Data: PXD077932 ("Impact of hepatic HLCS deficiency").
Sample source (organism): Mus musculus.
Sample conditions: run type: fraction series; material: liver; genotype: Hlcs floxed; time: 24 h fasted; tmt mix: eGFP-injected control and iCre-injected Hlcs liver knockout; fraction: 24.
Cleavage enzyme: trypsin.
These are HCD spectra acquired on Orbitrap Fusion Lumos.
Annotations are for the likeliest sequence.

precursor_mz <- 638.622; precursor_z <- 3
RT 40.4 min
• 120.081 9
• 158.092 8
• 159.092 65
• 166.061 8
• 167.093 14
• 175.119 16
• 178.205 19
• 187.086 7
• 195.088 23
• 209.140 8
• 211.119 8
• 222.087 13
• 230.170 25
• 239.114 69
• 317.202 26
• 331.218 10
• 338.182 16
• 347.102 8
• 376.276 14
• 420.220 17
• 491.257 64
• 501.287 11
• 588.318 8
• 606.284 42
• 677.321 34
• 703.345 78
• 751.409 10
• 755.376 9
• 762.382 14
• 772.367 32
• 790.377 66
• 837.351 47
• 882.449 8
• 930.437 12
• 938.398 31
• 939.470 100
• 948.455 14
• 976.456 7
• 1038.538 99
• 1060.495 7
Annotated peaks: 175.12 [y1], 420.22 [y4], 491.26 [y5], 606.28 [y6], 677.32 [y7], 837.35 [y8], 938.40 [y9], 317.20 [b1], 501.29 [b3], 588.32 [b4], 703.35 [b5], 790.38 [b6], 976.46 [b7], 158.09 [y1-NH3], 772.37 [b6-H2O], 762.38 [a6], 948.46 [a7], 347.10 [C(cam)AD internal], 159.09 [immonium W], 230.17 [whole tag]
Assignment: (tmt)-SPSSDSWTC(cam)ADASTGR (confidence 99%)
Molecular formula: C74[13C]4H121N22[15N]O31S
Monoisotopic mass: 1912.8424 Da
Explained intensity: 57%
Bonds covered: 12 of 15
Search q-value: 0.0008
Protein match: ADP-ribosylation factor GTPase-activating protein 1 (Arfgap1, Q9EPJ9)
Observed mass: 1912.844 Da
Residues whose order the peaks leave open: P2-S3, S13-G15